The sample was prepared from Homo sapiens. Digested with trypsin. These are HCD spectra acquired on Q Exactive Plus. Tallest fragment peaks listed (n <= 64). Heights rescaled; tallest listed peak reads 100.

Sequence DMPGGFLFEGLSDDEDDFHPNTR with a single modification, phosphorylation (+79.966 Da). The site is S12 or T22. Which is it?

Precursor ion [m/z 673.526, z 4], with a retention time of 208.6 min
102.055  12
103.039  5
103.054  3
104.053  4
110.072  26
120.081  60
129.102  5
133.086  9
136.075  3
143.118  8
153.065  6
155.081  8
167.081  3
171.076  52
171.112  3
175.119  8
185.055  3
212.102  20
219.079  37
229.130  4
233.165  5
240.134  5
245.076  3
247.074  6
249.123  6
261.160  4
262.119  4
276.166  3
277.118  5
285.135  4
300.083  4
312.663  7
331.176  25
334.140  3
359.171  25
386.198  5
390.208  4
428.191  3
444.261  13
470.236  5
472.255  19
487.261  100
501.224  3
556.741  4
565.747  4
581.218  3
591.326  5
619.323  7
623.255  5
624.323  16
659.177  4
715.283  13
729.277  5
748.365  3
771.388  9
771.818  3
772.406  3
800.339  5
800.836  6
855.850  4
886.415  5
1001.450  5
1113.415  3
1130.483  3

The modification is placed on S12, which gives DMPGGFLFEGLS[Phospho]DDEDDFHPNTR. A modification at S12 accounts for y4 at 487.261, y5 at 624.323 and y6 at 771.388, whereas one at T22 does not.

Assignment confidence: 99%
Annotated peaks: 175.119 (y1); 276.166 (y2); 390.208 (y3); 487.261 (y4); 624.323 (y5); 312.663 (y5 2+); 771.388 (y6); 386.198 (y6 2+); 886.415 (y7); 1001.450 (y8); 501.224 (y8 2+); 1130.483 (y9); 565.747 (y9 2+); 623.255 (y10 2+); 247.074 (b2); 470.236 (y4-NH3); 556.741 (y9-H2O 2+); 715.283 (y12-H3PO4 2+); 771.818 (y13-H3PO4 2+); 800.339 (y14-H3PO4 2+); 219.079 (a2); 143.118 (internal GL-CO); 155.081 (internal PG); 171.112 (internal GL); 212.102 (internal PN); 233.165 (internal FL-CO); 245.076 (internal DE); 249.123 (internal FE-CO); 261.160 (internal FL); 262.119 (internal GGF); 277.118 (internal FE); 285.135 (internal FH); 334.140 (internal FEG); 359.171 (internal PGGF); 472.255 (internal PGGFL); 619.323 (internal PGGFLF); 102.055 (imm E); 104.053 (imm M); 110.072 (imm H); 120.081 (imm F); 800.836 (y14-H3PO4 2+ isotope)